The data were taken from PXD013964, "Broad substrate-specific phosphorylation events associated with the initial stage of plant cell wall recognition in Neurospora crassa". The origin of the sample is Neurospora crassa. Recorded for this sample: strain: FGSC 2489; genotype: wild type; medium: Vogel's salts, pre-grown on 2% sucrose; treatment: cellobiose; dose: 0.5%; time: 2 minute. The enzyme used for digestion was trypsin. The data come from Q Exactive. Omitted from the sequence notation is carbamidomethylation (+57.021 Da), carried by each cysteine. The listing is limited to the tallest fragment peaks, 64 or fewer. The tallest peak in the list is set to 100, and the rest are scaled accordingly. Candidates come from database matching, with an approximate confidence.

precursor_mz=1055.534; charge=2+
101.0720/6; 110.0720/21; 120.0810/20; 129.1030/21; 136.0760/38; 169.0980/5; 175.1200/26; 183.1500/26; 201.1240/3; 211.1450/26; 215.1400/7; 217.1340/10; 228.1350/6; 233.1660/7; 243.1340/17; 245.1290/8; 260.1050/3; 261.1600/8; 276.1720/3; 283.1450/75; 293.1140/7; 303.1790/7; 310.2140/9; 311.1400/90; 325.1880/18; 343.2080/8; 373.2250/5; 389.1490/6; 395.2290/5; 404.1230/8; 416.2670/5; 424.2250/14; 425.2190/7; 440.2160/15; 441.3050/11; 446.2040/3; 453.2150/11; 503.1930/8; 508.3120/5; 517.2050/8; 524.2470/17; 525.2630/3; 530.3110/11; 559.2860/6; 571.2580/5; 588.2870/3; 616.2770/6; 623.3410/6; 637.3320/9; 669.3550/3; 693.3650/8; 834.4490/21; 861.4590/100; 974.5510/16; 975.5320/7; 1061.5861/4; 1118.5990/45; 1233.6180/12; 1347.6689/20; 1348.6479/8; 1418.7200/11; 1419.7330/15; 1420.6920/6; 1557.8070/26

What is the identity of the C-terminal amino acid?
R, arginine.

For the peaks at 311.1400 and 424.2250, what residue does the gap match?
Subtraction gives 113.0850, which matches the residue mass of leucine or isoleucine (L/I) (113.0841).

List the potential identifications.
YFLEPLNDGSLPAYNIQR (99%)

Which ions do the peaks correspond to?
immonium Q 101.0720
immonium F 120.0810
immonium Y 136.0760
internal PA 169.0980
y1 175.1200
internal PL-CO 183.1500
internal SL 201.1240
internal PL 211.1450
internal LE-CO 215.1400
internal LN 228.1350
internal FL-CO 233.1660
internal LE 243.1340
internal FL 261.1600
a2 283.1450
y2 303.1790
b2 311.1400
internal PLN 325.1880
y3 416.2670
b3 424.2250
internal PLND 440.2160
internal PAYN 446.2040
y4 530.3110
internal PAYNI 559.2860
y5 693.3650
y7 861.4590
y8 974.5510
y9 1061.5861
y10 1118.5990
y11 1233.6180
y12 1347.6689
y14 1557.8070

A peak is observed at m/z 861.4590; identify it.
The ion at m/z 861.4590 is y7, corresponding to the last 7 residues (PAYNIQR), charge 1+.

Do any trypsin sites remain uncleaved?
Missed cleavages: none.

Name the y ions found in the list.
y1, y2, y3, y4, y5, y7, y8, y9, y10, y11, y12 and y14.

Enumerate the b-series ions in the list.
b2 and b3.